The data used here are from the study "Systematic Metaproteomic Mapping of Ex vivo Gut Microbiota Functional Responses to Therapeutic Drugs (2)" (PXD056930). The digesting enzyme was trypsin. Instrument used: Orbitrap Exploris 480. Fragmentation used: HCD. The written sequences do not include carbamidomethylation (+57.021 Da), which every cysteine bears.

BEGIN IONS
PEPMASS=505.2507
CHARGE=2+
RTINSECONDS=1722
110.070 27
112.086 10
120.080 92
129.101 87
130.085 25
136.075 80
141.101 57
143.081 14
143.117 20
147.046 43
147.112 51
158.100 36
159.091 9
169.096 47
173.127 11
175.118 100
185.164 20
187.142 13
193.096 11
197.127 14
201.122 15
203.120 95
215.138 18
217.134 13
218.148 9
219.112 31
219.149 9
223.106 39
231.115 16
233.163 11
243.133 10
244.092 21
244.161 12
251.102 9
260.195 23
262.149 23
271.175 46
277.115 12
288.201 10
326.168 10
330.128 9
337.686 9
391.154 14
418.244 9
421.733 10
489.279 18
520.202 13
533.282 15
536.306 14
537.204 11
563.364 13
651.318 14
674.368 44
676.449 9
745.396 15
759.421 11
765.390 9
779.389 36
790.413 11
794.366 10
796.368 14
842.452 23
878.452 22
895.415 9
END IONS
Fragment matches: y1 +K 147.11, y2 +I 260.20, y4 +FE 536.31, y6 +NE 779.39, y7 +V 878.45, b2 +MV 231.12, y1-H2O 129.10, y1-NH3 130.09, a2 203.12, NEFE internal 520.20, F immonium 120.08
Putative peptide: MVNEFEIK
How sure: probable
Not ruled out: none close
Modifications: none; Theoretical neutral mass: 1008.4950 Da; Share of listed intensity explained: 30%; Measured neutral mass: 1008.487 Da; Order taken from the database: N3-E4, F5-E6